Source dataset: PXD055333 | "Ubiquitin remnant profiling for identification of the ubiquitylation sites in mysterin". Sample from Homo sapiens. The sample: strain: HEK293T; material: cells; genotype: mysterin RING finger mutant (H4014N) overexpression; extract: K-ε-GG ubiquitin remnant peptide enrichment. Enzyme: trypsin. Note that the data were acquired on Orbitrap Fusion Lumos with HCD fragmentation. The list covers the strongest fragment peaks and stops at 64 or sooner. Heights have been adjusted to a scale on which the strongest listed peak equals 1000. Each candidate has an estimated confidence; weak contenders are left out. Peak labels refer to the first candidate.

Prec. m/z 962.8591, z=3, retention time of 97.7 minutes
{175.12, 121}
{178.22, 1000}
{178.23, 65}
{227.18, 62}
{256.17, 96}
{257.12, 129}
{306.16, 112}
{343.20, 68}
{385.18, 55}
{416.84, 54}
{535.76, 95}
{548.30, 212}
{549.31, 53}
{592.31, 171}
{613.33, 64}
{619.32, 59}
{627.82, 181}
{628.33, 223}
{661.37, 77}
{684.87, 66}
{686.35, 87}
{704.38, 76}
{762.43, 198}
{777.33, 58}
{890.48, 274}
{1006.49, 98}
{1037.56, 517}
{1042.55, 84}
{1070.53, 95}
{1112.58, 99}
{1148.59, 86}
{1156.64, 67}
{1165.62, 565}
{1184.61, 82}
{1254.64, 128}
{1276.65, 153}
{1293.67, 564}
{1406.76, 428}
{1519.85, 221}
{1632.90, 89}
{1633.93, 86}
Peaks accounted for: 175.12: y1, 227.18: internal LL, 256.17: b3, 257.12: internal QQ, 306.16: y2, 343.20: b4, 385.18: internal QQQ, 548.30: y3, 661.37: y4, 686.35: b7, 762.43: y5, 890.48: y6, 1037.56: y7, 1070.53: b10, 1148.59: y8-NH3, 1156.64: y18-NH3 2+, 1165.62: y8, 1254.64: b12, 1276.65: y9-NH3, 1293.67: y9, 1406.76: y10, 1519.85: y11, 1632.90: y12
Putative peptide: AALSSQQQQQLALLLQQFQTLK[+114.0429]MR [firm, 99%]
PTMs: a diglycine remnant of ubiquitin on K22
Formula: C125H212N38O38S
Monoisotopic mass: 2885.5545 Da
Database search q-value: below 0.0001
Organism: Homo sapiens